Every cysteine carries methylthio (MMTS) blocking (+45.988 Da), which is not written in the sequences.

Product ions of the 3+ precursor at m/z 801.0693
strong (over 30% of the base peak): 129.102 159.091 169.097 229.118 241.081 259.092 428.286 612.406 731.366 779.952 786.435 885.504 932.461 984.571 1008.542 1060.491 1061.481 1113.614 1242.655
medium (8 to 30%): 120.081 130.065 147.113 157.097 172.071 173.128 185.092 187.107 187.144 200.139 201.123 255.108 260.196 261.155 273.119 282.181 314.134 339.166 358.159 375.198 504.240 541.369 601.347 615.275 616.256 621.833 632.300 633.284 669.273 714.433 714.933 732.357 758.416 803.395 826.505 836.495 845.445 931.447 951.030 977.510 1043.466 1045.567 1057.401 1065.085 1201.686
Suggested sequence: KTVVTQEVVEEVEEAVQENGGK - 99%
Mass error: -6.6 ppm; Explained intensity: 38%; Backbone bonds with an ion: 14 of 21; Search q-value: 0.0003; From protein: Nucleolar protein 56 (AXG93_2415s1090, A0A176VUP9); Protein positions: 560-581; Protein's organism: Marchantia polymorpha
Fragment ions:
| m/z | ion |
|---|---|
| 428.286 | b4+ |
| 129.102 | y1-H2O+ |
| 885.504 | b8+ |
| 1242.655 | b11+ |
| 984.571 | b9+ |
| 731.366 | y7+ |
| 786.435 | b7+ |
| 1113.614 | b10+ |
| 1060.491 | y10+ |
| 931.447 | y9+ |
| 632.300 | y6+ |
| 615.275 | y6-NH3+ |
| 358.159 | internal VEE |
| 147.113 | y1+ |
| 261.155 | y3+ |
| 504.240 | y5+ |
| 187.107 | y2-NH3+ |
| 621.833 | b11++ |
| 375.198 | y4+ |
| 1043.466 | y10-NH3+ |

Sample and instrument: The material is from Marchantia polymorpha. Proteins were subjected to digestion with trypsin. MS/MS on Orbitrap Exploris 480, fragmentation by HCD.